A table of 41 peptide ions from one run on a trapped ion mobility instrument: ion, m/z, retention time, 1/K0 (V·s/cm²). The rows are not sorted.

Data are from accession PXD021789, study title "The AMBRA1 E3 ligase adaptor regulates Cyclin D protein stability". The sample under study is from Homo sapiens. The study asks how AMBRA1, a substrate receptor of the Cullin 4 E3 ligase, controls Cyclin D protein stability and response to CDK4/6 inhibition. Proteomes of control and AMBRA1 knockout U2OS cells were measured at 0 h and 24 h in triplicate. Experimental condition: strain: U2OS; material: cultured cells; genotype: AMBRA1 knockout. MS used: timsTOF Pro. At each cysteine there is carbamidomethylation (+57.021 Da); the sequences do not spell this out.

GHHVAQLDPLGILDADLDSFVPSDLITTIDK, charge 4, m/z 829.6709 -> 1/K0 0.897, RT 41.1 min
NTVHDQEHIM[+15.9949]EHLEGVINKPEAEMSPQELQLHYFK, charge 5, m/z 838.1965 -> 1/K0 1.064, RT 22.9 min
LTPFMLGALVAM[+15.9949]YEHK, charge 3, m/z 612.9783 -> 1/K0 0.916, RT 34.0 min
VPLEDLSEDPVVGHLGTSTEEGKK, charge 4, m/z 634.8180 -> 1/K0 0.922, RT 20.7 min
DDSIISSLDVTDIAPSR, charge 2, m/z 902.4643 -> 1/K0 1.136, RT 27.0 min
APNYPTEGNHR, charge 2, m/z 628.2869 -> 1/K0 0.906, RT 3.5 min
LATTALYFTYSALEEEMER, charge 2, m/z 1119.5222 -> 1/K0 1.249, RT 35.2 min
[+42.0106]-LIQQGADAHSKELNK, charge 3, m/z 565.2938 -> 1/K0 0.865, RT 15.1 min
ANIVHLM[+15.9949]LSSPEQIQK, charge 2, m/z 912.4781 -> 1/K0 1.146, RT 19.2 min
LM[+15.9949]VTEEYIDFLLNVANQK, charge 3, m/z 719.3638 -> 1/K0 0.966, RT 38.7 min
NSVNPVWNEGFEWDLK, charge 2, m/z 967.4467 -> 1/K0 1.140, RT 28.5 min
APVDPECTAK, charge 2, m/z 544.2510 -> 1/K0 0.878, RT 5.0 min
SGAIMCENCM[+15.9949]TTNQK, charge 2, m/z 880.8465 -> 1/K0 1.067, RT 7.2 min
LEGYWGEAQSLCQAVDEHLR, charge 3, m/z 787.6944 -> 1/K0 1.033, RT 28.6 min
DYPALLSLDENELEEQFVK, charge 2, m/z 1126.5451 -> 1/K0 1.251, RT 33.8 min
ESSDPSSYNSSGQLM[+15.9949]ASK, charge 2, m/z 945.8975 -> 1/K0 1.112, RT 8.6 min
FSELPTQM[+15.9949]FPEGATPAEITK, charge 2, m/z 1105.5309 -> 1/K0 1.228, RT 23.1 min
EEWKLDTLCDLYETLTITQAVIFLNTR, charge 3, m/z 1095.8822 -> 1/K0 1.084, RT 46.8 min
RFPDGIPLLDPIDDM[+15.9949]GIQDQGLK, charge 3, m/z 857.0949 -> 1/K0 0.965, RT 30.8 min
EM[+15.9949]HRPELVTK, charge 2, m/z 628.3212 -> 1/K0 0.962, RT 11.5 min
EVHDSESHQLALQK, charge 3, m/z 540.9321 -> 1/K0 0.855, RT 6.8 min
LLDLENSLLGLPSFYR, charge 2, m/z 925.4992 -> 1/K0 1.135, RT 36.3 min
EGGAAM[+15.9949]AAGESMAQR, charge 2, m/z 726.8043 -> 1/K0 0.995, RT 7.3 min
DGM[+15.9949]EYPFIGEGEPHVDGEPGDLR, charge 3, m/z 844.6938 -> 1/K0 0.957, RT 22.5 min
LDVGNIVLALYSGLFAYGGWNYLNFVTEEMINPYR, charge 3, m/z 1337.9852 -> 1/K0 1.252, RT 47.2 min
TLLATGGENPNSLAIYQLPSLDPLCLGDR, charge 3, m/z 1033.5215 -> 1/K0 1.077, RT 36.4 min
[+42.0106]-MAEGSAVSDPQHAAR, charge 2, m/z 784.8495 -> 1/K0 1.053, RT 9.6 min
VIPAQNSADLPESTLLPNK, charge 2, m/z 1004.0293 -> 1/K0 1.187, RT 21.6 min
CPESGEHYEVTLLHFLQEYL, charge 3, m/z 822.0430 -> 1/K0 0.950, RT 40.3 min
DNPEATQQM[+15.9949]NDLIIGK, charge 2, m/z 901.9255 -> 1/K0 1.103, RT 15.6 min
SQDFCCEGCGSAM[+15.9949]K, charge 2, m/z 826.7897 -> 1/K0 1.028, RT 6.4 min
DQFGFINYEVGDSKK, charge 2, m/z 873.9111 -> 1/K0 1.133, RT 21.3 min
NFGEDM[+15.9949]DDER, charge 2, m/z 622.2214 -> 1/K0 0.929, RT 4.6 min
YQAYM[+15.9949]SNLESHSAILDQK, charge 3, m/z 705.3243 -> 1/K0 0.935, RT 16.1 min
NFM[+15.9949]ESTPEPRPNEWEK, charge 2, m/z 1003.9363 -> 1/K0 1.148, RT 14.4 min
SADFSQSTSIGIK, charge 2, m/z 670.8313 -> 1/K0 0.968, RT 15.2 min
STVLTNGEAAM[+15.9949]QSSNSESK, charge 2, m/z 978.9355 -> 1/K0 1.125, RT 7.8 min
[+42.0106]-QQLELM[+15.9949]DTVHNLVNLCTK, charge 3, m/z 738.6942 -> 1/K0 0.999, RT 26.1 min
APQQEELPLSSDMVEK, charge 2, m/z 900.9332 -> 1/K0 1.103, RT 17.9 min
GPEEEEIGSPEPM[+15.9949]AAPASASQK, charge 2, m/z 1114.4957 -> 1/K0 1.207, RT 12.6 min
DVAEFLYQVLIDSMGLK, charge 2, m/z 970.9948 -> 1/K0 1.232, RT 47.1 min